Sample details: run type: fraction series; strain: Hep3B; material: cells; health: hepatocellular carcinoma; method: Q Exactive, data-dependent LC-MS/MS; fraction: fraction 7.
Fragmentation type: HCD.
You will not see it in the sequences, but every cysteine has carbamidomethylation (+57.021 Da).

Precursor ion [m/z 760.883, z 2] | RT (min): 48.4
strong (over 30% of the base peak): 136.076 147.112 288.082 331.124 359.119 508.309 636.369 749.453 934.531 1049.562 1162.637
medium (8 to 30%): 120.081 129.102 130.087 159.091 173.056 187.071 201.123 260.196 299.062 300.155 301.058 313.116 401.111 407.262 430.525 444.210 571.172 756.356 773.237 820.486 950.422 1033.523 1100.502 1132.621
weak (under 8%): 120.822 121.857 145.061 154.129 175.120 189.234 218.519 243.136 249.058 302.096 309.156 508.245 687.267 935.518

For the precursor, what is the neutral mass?
It comes to 1519.751 Da, via (m/z − 1.00728) × 2.

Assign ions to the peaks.
147.112 = y1 | 260.196 = y2 | 407.262 = y3 | 508.309 = y4 | 636.369 = y5 | 749.453 = y6 | 820.486 = y7 | 934.531 = y8 | 1049.562 = y9 | 1162.637 = y10 | 173.056 = b2 | 288.082 = b3 | 359.119 = b4 | 129.102 = y1-H2O | 130.087 = y1-NH3 | 145.061 = a2 | 331.124 = a4 | 187.071 = int(DA) | 300.155 = int(DAL) | 302.096 = int(DDA) | 120.081 = imm. F

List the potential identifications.
  GDDALDNALQTFIK (confidence 0.99)

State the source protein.
Exportin-7 (XPO7, Q9UIA9), residues 857 to 870.

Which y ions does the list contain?
y1, y2, y3, y4, y5, y6, y7, y8, y9 and y10.

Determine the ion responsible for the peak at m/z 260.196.
The identity of the m/z 260.196 peak is y2: the last 2 residues (IK), charge 1+.